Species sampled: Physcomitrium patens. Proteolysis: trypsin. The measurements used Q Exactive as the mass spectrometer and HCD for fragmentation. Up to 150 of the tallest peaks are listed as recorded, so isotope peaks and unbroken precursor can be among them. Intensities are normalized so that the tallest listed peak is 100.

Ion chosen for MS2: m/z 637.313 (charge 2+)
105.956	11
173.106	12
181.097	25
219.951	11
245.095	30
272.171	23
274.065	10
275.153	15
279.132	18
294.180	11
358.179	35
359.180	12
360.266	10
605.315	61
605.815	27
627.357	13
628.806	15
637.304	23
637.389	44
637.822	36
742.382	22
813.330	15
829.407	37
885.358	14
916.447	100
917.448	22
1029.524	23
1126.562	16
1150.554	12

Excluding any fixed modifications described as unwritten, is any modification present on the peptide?
Yes. To report: oxidation on M1.

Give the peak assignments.
181.097 [b2-CH4SO] | 245.095 [b2] | 272.171 [y2] | 294.180 [b3-CH4SO] | 358.179 [b3] | 359.180 [b3 isotope] | 605.315 [prec-CH4SO++] | 605.815 [prec-CH4SO++ isotope] | 627.357 [y5] | 628.806 [prec-NH3++] | 742.382 [y6] | 829.407 [y7] | 916.447 [y8] | 917.448 [y8 isotope] | 1029.524 [y9]

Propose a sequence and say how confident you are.
M(ox)PISSDLQNPR 0.99

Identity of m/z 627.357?
The peak at m/z 627.357 comes from y5, that is, the last 5 residues (LQNPR), charge 1+.

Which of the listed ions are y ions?
y2, y5, y6, y7, y8 and y9.

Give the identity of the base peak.
The peak at m/z 916.447 is assigned to y8, which represents the last 8 residues (SSDLQNPR), charge 1+.